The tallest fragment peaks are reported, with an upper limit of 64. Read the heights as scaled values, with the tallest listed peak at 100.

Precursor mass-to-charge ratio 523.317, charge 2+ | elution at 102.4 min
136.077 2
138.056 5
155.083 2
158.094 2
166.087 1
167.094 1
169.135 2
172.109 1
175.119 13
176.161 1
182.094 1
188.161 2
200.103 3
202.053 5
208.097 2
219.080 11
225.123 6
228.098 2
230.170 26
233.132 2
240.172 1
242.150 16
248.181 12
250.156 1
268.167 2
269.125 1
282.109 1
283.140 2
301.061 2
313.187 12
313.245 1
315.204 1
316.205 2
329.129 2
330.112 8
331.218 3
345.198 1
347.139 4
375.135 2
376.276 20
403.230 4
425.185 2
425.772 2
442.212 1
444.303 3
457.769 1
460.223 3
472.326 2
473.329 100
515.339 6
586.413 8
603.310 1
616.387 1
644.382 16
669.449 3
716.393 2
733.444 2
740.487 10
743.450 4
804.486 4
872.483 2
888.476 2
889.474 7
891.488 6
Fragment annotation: 172.109 is int(QA-CO), 200.103 is int(QA), 219.080 is int(AM[Oxidation]), 225.123 is b2-NH3, 230.170 is tag ion, 242.150 is b2, 313.187 is b3, 347.139 is int(QAM[Oxidation]), 376.276 is y1, 442.212 is b4-H2O, 460.223 is b4, 473.329 is y2, 586.413 is y3, 669.449 is y4-CH4SO, 733.444 is y4, 740.487 is y5-CH4SO, 804.486 is y5
Likeliest peptide: IQAM[Oxidation]IPK[TMT6plex] [almost certain, 99%]
PTMs: oxidation on M4 and a TMT 6/10/11-plex tag on K7
Molecular formula: C44[13C]4H85N10[15N]O12S
Monoisotopic mass: 1044.6204 Da
Intensity explained: 60%
Cleavages seen: 5 of 6
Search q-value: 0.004
Protein: Pulmonary surfactant-associated protein B (SFTPB, P07988)
Organism: Homo sapiens
Neutral mass: 1044.619 Da
Order taken from the database: I1-Q2

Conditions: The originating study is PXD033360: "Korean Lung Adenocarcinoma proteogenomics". Derived from Homo sapiens. Experimental condition: material: lung tissue; clinical group: never-smoker lung adenocarcinoma without EGFR or ALK alteration; extract: tryptic peptides, high-pH reversed-phase fraction, global proteome; fraction: 1. The digest was prepared with trypsin. The spectra come from Q Exactive, and fragmentation was by HCD.